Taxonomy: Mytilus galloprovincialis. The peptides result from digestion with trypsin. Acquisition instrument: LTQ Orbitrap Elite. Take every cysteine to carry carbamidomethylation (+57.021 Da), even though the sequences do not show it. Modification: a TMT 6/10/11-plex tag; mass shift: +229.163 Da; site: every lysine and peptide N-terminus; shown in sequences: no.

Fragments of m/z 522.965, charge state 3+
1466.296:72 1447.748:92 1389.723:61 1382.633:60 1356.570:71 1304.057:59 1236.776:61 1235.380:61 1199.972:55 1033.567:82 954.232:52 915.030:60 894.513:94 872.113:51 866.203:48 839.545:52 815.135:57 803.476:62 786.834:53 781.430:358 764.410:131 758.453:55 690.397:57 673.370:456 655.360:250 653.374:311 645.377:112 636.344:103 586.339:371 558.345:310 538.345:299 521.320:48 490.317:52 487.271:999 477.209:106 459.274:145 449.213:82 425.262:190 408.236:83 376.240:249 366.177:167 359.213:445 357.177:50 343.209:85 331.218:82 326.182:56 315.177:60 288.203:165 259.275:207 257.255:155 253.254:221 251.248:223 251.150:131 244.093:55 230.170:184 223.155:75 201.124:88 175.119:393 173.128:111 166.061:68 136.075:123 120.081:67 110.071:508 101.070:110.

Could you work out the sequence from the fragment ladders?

The neutral mass is 1565.873 Da for the 3+ precursor at m/z 522.965.

The y ions, taken from the C-terminus, build up from water plus a proton (19.018):
y1 175.119: +156.101 = R
y2 288.203: +113.084 = L/I
y3 425.262: +137.059 = H
y4 538.345: +113.083 = L/I
y5 653.374: +115.029 = D
y6 781.430: +128.056 = Q
y7 894.513: +113.083 = L/I
Intact peptide (MH+) less the final y ion: 672.37 = a gap of unknown composition

b series, N-terminal residue first, counted from a proton (1.007):
b1 359.213: +358.206 = E with the terminal +229.16
b2 487.271: +128.058 = Q
b3 586.339: +99.068 = V
b4 673.370: +87.031 = S

The peptide in the match is EQVSLQDIHLR, at 1565.873 Da by calculation. Telling L from I takes more than these masses.

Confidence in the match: secure
Fragment matches: 101.070 = Imm-Q | 110.071 = Imm-H | 173.128 = internal SL-CO | 175.119 = y1 | 201.124 = internal SL | 223.155 = internal IH-CO | 230.170 = intact tag | 244.093 = internal QD | 251.150 = internal IH | 288.203 = y2 | 331.218 = a1 | 357.177 = internal LQD | 359.213 = b1 | 366.177 = internal DIH | 408.236 = y3-NH3 | 425.262 = y3 | 459.274 = a2 | 487.271 = b2 | 521.320 = y4-NH3 | 538.345 = y4 | 558.345 = a3 | 586.339 = b3 | 636.344 = y5-NH3 | 645.377 = a4 | 653.374 = y5 | 655.360 = b4-H2O | 673.370 = b4 | 764.410 = y6-NH3 | 781.430 = y6 | 894.513 = y7